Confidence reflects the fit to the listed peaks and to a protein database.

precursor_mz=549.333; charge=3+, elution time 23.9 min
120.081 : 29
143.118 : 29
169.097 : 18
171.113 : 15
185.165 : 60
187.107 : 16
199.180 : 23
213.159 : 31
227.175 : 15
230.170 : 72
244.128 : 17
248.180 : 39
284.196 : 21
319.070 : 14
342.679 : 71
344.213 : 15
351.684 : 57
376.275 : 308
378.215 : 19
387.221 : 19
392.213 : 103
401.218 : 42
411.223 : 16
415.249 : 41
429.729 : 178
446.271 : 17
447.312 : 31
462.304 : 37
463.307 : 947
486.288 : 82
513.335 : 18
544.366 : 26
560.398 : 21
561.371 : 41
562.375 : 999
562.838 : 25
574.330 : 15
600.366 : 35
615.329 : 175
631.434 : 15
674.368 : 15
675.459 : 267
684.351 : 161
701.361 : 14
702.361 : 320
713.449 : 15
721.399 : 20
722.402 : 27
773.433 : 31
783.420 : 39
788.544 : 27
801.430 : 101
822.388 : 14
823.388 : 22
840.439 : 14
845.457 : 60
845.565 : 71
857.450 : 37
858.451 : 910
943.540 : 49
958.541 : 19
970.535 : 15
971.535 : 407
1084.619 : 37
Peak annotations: 376.275 = y1, 463.307 = y2, 562.375 = y3, 675.459 = y4, 788.544 = y5, 845.565 = y6, 344.213 = b1, 415.249 = b2, 486.288 = b3, 615.329 = b4, 702.361 = b5, 801.430 = b6, 858.451 = b7, 971.535 = b8, 1084.619 = b9, 544.366 = y3-H2O, 684.351 = b5-H2O, 783.420 = b6-H2O, 840.439 = b7-H2O, 674.368 = a5, 773.433 = a6, 943.540 = a8, 143.118 = internal GL-CO, 169.097 = internal SV-H2O, 171.113 = internal GL, 185.165 = internal IV-CO, 187.107 = internal SV, 199.180 = internal LI-CO, 213.159 = internal IV, 227.175 = internal LI, 244.128 = internal SVG, 284.196 = internal GLI, 230.170 = tag ion
Best match: (tmt)-NAAESVGLIVSK(tmt)
Confidence: secure
Other contenders: none
PTMs: a TMT 6/10/11-plex tag on the N-terminus and a TMT 6/10/11-plex tag on K12
Molecular formula: C67[13C]8H130N16[15N]2O22
Calculated mass: 1644.9816 Da
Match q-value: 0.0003
Protein: UDP-N-acetylglucosamine diphosphorylase (CTHT_0058610, G0SCW5)
Location: 292-303
Species: Chaetomium thermophilum
Observed mass: 1644.977 Da

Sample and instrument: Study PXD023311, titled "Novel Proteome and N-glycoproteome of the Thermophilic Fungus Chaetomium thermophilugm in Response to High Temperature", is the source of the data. Sample species: Thermochaetoides thermophila. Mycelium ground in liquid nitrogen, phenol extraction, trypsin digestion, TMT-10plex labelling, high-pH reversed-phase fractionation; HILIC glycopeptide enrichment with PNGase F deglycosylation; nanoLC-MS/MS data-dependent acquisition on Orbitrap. Conditions of this sample: strain: CGMCC 3.17990; material: mycelium; medium: CCM medium; time: 3 days growth; temperature: 30, 50 and 55 °C mixed in one TMT set; fraction: 12. Proteins were proteolysed with trypsin. The spectra come from Q Exactive Plus, and fragmentation was by HCD.